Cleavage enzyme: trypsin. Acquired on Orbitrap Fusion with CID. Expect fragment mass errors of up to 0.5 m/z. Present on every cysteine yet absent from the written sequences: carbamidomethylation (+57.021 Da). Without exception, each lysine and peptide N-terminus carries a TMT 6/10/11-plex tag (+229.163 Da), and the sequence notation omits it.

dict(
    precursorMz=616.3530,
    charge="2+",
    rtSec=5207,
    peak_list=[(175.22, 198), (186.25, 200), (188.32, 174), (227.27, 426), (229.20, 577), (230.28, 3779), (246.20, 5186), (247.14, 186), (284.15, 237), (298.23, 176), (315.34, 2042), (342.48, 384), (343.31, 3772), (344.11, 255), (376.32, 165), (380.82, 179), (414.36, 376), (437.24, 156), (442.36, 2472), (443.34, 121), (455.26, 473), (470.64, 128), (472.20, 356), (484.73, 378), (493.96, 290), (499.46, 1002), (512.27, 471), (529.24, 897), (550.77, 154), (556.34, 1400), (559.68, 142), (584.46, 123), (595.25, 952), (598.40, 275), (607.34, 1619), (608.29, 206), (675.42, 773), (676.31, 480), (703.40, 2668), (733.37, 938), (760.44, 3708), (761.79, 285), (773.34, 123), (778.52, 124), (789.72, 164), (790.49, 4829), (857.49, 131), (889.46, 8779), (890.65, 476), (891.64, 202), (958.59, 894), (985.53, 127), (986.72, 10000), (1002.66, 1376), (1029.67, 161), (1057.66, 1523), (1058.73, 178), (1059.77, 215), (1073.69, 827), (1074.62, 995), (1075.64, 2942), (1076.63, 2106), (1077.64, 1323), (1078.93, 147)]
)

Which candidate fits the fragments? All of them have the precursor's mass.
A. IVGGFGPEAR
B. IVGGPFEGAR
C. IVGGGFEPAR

It is A, IVGGFGPEAR.

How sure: 99%
Identified fragments:
986.72  b_8
889.46  y_9
246.20  y_2
790.49  y_8
343.31  b_1
760.44  b_6
703.40  b_5
442.36  b_2
315.34  a_1
607.34  precursor-H2O++
1057.66  b_9
556.34  b_4
499.46  b_3
733.37  y_7
529.24  y_5
958.59  a_8
675.42  a_5
229.20  y_2-NH3
890.65  y_9 iso1
455.26  y_4-NH3
512.27  y_5-NH3
414.36  a_2
472.20  y_4
1058.73  b_9 iso1
857.49  b_7
443.34  b_2 iso1